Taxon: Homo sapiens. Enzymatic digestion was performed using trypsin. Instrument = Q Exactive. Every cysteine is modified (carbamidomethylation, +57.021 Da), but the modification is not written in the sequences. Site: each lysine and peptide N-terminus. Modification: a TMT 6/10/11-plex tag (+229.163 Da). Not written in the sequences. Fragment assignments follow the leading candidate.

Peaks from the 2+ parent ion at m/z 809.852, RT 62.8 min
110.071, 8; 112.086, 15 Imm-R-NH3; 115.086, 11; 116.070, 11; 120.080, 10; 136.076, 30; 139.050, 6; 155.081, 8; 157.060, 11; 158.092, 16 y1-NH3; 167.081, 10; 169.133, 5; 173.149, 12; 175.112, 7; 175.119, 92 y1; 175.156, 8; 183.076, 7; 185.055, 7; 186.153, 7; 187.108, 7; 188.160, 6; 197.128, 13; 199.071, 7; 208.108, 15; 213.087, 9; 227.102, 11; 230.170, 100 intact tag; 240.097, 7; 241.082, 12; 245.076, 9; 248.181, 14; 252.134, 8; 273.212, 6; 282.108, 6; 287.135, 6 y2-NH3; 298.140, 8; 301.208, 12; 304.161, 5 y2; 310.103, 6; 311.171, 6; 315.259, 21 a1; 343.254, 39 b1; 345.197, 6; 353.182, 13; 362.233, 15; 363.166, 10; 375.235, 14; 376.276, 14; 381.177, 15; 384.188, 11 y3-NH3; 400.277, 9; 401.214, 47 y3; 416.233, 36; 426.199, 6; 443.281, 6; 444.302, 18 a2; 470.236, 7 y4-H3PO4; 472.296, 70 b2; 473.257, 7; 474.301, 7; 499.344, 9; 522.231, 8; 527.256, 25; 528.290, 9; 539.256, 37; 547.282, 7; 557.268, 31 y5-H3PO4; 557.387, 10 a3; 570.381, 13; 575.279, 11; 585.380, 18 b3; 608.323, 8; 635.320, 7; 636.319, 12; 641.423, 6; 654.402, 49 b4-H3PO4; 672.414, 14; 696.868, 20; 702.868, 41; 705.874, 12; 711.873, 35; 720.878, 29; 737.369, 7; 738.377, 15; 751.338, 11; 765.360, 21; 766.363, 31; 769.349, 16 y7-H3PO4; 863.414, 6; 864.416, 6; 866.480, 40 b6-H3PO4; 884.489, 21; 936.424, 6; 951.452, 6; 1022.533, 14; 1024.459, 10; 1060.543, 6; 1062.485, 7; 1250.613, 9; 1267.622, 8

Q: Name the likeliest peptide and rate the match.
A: LEIS[Phospho]PDSS[Phospho]PER
Assignment confidence: 95%
Alternatives: none close

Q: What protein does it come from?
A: Plakophilin-2 (PKP2, Q99959), residues 148 to 158.

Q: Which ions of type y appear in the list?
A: y1, y2 and y3.

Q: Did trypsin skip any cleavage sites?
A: None were missed.

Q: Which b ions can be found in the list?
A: b1, b2 and b3.